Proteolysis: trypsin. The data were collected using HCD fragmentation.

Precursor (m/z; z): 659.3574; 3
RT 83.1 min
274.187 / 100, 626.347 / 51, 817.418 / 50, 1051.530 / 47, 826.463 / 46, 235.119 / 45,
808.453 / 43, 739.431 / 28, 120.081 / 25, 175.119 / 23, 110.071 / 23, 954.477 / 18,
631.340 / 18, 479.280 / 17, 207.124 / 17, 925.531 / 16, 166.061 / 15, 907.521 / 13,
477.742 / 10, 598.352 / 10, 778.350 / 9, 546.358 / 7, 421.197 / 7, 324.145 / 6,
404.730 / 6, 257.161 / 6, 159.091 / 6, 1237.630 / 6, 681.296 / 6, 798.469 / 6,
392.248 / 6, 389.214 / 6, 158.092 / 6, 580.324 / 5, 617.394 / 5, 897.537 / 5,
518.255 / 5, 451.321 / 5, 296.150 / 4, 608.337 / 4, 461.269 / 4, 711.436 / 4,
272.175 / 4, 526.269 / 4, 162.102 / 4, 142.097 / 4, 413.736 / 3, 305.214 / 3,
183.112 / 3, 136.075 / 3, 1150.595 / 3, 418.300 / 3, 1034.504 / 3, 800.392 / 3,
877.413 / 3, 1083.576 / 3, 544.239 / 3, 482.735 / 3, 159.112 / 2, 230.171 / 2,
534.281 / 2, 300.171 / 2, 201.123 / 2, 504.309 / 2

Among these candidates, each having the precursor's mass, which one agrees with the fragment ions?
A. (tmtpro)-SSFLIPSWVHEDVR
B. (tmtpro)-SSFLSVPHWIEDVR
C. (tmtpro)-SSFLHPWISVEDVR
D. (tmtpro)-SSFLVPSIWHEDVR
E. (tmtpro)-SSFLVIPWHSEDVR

The answer is B, (tmtpro)-SSFLSVPHWIEDVR. Matched b and y ion counts: 9 for A, 19 for B, 10 for C, 12 for D and 9 for E.

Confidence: 0.99
Peaks accounted for: 274.187 y2+; 626.347 b3+; 817.418 y6+; 1051.530 y8+; 826.463 b5+; 235.119 internal PH; 808.453 b5-H2O+; 739.431 b4+; 120.081 imm(F); 175.119 y1+; 110.071 imm(H); 954.477 y7+; 631.340 y5+; 479.280 b2+; 207.124 internal PH-CO; 925.531 b6+; 907.521 b6-H2O+; 477.742 y7++; 598.352 a3+; 778.350 internal PHWIED; 421.197 internal PHW; 324.145 internal HW; 257.161 y2-NH3+; 159.091 imm(W); 1237.630 y10+; 798.469 a5+; 392.248 b1+; 389.214 y3+; 158.092 y1-NH3+; 580.324 b8++; 897.537 a6+; 518.255 y4+; 296.150 internal HW-CO; 608.337 b3-H2O+; 461.269 b2-H2O+; 711.436 a4+; 272.175 internal WI-CO; 526.269 y8++; 305.214 whole tag; 183.112 internal LS-H2O; 1150.595 y9+; 1034.504 y8-NH3+; 800.392 y6-NH3+; 544.239 internal WIED; 534.281 internal PHWI; 300.171 internal WI; 201.123 internal LS